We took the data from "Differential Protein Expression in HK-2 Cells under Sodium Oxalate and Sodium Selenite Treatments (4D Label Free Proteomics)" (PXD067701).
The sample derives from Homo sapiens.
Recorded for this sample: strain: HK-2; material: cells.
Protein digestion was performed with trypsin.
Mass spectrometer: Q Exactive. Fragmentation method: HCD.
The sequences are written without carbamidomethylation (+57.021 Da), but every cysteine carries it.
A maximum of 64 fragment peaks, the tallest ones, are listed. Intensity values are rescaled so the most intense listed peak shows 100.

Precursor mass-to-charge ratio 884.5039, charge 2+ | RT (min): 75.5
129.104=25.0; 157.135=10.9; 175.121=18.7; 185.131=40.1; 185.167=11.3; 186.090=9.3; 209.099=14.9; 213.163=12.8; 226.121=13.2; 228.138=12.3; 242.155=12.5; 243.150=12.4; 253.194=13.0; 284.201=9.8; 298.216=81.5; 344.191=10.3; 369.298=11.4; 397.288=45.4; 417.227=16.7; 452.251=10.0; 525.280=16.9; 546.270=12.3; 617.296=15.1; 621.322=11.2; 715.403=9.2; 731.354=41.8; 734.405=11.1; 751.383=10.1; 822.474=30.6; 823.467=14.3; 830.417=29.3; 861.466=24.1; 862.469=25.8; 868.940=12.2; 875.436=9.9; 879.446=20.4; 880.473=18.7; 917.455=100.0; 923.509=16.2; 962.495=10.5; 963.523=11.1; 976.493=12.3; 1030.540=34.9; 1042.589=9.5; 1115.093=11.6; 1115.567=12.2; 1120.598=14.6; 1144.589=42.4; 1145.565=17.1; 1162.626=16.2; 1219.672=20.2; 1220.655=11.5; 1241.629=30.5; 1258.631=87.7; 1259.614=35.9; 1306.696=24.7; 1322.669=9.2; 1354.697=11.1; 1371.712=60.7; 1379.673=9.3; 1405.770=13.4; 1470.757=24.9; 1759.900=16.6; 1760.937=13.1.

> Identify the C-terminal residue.
R (arginine).

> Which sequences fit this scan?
{"ALIVLNNLSVNAENQR": 0.99}

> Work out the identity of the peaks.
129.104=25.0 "?"; 157.135=10.9 "a2"; 175.121=18.7 "y1"; 185.131=40.1 "b2"; 185.167=11.3 "internal-IV-CO"; 186.090=9.3 "internal-NA"; 209.099=14.9 "?"; 213.163=12.8 "internal-IV"; 226.121=13.2 "?"; 228.138=12.3 "internal-LN"; 242.155=12.5 "?"; 243.150=12.4 "?"; 253.194=13.0 "?"; 284.201=9.8 "?"; 298.216=81.5 "b3"; 344.191=10.3 "?"; 369.298=11.4 "?"; 397.288=45.4 "b4"; 417.227=16.7 "y3"; 452.251=10.0 "?"; 525.280=16.9 "?"; 546.270=12.3 "y4"; 617.296=15.1 "?"; 621.322=11.2 "?"; 715.403=9.2 "?"; 731.354=41.8 "y6"; 734.405=11.1 "?"; 751.383=10.1 "?"; 822.474=30.6 "?"; 823.467=14.3 "?"; 830.417=29.3 "y7"; 861.466=24.1 "?"; 862.469=25.8 "?"; 868.940=12.2 "?"; 875.436=9.9 "?"; 879.446=20.4 "?"; 880.473=18.7 "?"; 917.455=100.0 "y8"; 923.509=16.2 "?"; 962.495=10.5 "?"; 963.523=11.1 "?"; 976.493=12.3 "?"; 1030.540=34.9 "y9"; 1042.589=9.5 "?"; 1115.093=11.6 "?"; 1115.567=12.2 "?"; 1120.598=14.6 "?"; 1144.589=42.4 "y10"; 1145.565=17.1 "?"; 1162.626=16.2 "?"; 1219.672=20.2 "?"; 1220.655=11.5 "?"; 1241.629=30.5 "?"; 1258.631=87.7 "y11"; 1259.614=35.9 "?"; 1306.696=24.7 "?"; 1322.669=9.2 "?"; 1354.697=11.1 "y12-NH3"; 1371.712=60.7 "y12"; 1379.673=9.3 "?"; 1405.770=13.4 "?"; 1470.757=24.9 "?"; 1759.900=16.6 "?"; 1760.937=13.1 "?".

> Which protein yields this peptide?
Armadillo repeat-containing X-linked protein 3 (ARMCX3, Q9UH62), residues 183 to 198.

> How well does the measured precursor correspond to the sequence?
Against the calculated m/z of 884.4892, the error is +16.6 ppm.

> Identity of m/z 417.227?
The peak at m/z 417.227 is y3: the last 3 residues (NQR), charge 1+.

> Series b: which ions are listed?
b2, b3 and b4.